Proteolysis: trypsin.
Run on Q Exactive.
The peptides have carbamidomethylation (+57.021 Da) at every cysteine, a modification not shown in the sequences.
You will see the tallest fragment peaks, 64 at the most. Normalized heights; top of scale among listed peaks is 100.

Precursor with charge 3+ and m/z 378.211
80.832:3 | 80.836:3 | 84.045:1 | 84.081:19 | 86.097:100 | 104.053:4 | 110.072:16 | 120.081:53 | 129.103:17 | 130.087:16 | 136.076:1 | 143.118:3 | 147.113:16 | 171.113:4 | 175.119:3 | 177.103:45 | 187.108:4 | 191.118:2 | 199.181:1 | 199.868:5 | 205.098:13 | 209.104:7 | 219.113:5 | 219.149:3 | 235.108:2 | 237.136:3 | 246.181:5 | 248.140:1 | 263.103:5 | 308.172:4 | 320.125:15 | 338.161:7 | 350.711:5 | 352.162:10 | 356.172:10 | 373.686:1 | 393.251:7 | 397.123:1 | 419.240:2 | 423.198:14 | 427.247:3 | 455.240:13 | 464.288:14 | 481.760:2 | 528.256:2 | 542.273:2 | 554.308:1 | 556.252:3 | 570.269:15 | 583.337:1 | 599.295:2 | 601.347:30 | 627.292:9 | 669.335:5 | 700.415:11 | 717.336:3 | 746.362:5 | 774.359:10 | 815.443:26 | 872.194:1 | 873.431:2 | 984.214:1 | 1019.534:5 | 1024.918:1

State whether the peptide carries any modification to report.
Nope.

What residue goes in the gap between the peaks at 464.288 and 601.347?
The residue mass of histidine (H) is 137.059, which matches the gap of 137.059.

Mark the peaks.
147.113 -> y1 +K, 246.181 -> y2 +V, 393.251 -> y3 +F, 464.288 -> y4 +A, 601.347 -> y5 +H, 700.415 -> y6 +V, 350.711 -> y6^2, 815.443 -> y7 +D, 481.760 -> y8^2 +F, 1019.534 -> y9 +G, 171.113 -> b2 +LG, 669.335 -> b6, 129.103 -> y1-H2O, 130.087 -> y1-NH3, 143.118 -> a2, 177.103 -> internal-GF-CO, 191.118 -> internal-AF-CO, 205.098 -> internal-GF, 209.104 -> internal-HA, 219.113 -> internal-AF, 235.108 -> internal-FD-CO, 237.136 -> internal-VH, 263.103 -> internal-FD, 308.172 -> internal-VHA, 320.125 -> internal-GFD, 352.162 -> internal-DVH, 356.172 -> internal-HAF, 423.198 -> internal-DVHA, 455.240 -> internal-VHAF, 84.081 -> imm K-NH3, 86.097 -> imm L/I, 110.072 -> imm H, 120.081 -> imm F

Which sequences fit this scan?
#1 LGFDVHAFVK	99%